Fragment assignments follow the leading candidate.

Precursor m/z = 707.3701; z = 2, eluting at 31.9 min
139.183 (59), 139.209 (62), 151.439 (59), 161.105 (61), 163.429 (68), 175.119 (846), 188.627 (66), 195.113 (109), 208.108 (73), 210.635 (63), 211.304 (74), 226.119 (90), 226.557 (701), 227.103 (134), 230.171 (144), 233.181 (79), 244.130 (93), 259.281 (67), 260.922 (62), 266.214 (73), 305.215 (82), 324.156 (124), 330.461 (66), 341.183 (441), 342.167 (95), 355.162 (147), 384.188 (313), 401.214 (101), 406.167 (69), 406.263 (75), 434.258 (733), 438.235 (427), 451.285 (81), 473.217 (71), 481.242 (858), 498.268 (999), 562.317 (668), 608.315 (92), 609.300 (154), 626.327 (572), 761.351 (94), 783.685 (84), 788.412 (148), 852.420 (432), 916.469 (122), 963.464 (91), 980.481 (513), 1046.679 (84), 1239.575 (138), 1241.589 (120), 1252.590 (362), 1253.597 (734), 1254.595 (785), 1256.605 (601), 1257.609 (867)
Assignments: 498.268: y4 | 481.242: y4-NH3 | 175.119: y1 | 434.258: b1 | 562.317: b2 | 626.327: y5 | 980.481: y8 | 852.420: y7 | 384.188: y3-NH3 | 609.300: y5-NH3 | 788.412: b4 | 355.162: QPE internal | 227.103: PE internal | 324.156: PPE internal | 916.469: b5 | 195.113: PP internal | 401.214: y3 | 608.315: y5-H2O | 226.119: QP internal | 305.215: tag ion | 406.263: a1
Sequence: (+304.21)-EQPEQPPER
Estimated confidence: very high, 99%
Modified residues: a TMTpro tag on the N-terminus; Backbone bonds with an ion: 6 of 8; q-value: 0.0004; From protein: Opioid growth factor receptor-like protein 1 (Ogfrl1, Q4KLH3); Location: 49-57; Protein's organism: Rattus norvegicus; Measured neutral mass: 1412.726 Da

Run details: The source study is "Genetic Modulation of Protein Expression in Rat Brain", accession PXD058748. This one is from Rattus norvegicus. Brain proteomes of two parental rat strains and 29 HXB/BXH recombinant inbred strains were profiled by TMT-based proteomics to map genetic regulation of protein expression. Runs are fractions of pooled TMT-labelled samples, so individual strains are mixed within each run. Conditions of this sample: material: whole brain. Enzymatic digestion was performed using trypsin. Instrument = Orbitrap Fusion; fragmentation = HCD.